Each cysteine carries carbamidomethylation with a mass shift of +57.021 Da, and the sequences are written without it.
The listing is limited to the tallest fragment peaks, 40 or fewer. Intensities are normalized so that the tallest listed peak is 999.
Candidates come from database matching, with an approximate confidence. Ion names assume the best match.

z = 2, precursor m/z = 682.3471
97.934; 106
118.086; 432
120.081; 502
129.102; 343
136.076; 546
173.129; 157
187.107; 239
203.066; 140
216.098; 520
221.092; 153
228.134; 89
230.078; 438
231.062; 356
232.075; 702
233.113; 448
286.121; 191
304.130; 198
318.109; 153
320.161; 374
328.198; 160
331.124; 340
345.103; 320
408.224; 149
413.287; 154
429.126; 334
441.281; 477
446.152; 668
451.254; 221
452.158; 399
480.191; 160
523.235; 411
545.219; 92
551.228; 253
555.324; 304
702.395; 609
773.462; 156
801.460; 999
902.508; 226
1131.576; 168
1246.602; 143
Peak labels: 118.086 y1 +V | 233.113 y2 +D | 328.198 b4 | 441.281 b5 +I | 555.324 b6 +N | 702.395 b7 +F | 801.460 b8 +V | 902.508 b9 +T | 1131.576 b11 +ND | 1246.602 b12 +D | 545.219 y5-H2O | 413.287 a5 | 773.462 a8 | 331.124 internal-TND | 345.103 internal-NDD | 446.152 internal-TNDD | 120.081 imm. F
Leading candidate: KGAAINFVTNDDV
Confidence in the match: secure
Chemical formula: C59H94N16O21 | Theoretical neutral mass: 1362.6779 Da | Share of listed intensity explained: 48% | Bond coverage: 8 of 12 | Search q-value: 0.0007 | Source protein: RNA helicase (NEMVEDRAFT_v1g236625, A7RTJ5) | Location: 375-387 | Species: Nematostella vectensis | Observed mass: 1362.680 Da | Termini: one end was not made by the enzyme

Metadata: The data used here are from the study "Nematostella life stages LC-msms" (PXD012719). Sample origin: Nematostella vectensis. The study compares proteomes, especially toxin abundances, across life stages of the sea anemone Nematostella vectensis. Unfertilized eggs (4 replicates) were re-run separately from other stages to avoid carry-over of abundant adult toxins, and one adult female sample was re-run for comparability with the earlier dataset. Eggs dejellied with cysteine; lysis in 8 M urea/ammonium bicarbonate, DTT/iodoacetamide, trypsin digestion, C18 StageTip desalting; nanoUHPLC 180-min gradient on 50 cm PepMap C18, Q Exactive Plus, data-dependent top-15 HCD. Proteins were proteolysed with trypsin. Fragmentation by HCD.